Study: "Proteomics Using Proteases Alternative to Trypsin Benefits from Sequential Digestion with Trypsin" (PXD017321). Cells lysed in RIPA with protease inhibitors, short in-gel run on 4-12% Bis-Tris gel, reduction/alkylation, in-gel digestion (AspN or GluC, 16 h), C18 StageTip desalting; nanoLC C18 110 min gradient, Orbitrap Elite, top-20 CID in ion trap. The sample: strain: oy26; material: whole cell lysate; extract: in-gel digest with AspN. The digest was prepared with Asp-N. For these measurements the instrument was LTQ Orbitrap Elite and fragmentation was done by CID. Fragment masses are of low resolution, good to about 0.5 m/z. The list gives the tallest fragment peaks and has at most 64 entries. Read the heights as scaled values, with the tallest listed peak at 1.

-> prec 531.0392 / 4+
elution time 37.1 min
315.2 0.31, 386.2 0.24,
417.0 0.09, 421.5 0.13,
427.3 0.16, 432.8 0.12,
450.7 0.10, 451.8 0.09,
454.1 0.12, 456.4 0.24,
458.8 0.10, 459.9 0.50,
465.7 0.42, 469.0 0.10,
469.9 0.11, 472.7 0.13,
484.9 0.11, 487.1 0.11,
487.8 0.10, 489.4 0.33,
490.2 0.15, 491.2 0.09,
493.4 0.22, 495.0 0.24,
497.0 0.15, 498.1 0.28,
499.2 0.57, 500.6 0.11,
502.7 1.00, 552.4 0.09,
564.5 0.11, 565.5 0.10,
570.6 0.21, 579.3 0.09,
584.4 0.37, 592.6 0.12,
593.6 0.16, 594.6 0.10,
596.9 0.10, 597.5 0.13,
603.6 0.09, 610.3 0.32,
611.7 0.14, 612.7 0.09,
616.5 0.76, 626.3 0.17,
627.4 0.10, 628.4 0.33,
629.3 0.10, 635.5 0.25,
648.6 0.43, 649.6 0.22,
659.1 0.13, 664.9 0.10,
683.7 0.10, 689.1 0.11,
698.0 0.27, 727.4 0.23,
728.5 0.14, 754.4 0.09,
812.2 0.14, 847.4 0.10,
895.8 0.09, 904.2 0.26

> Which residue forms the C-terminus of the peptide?
That is lysine (K).

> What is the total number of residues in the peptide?
The peptide is 18 residues long.

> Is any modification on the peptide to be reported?
Yes, namely carbamidomethylation on C2.

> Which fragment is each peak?
315.2 -> y3 +PAK | 386.2 -> y4 +A | 499.2 -> y5 +I | 628.4 -> y6 +E | 727.4 -> y7 +V | 610.3 -> y11(2+) | 584.4 -> b9(2+) | 648.6 -> b10(2+) +K | 698.0 -> b11(2+) +V | 465.7 -> b11(3+) | 812.2 -> b13(2+) +VE | 904.2 -> b15(2+) +IA | 629.3 -> y6 iso1 | 728.5 -> y7 iso1

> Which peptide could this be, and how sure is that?
DC[+57.0215]SVQRRHQKVVEIAPAK - very high, 99%

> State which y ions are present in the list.
y3, y4, y5, y6, y7 and y11.

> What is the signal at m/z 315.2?
m/z 315.2 corresponds to y3, i.e. the last 3 residues (PAK), charge 1+.

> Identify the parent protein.
Pyruvate carboxylase (pyr1, Q9UUE1), residues 262 to 279.

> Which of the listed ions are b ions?
b9, b10, b11, b13 and b15.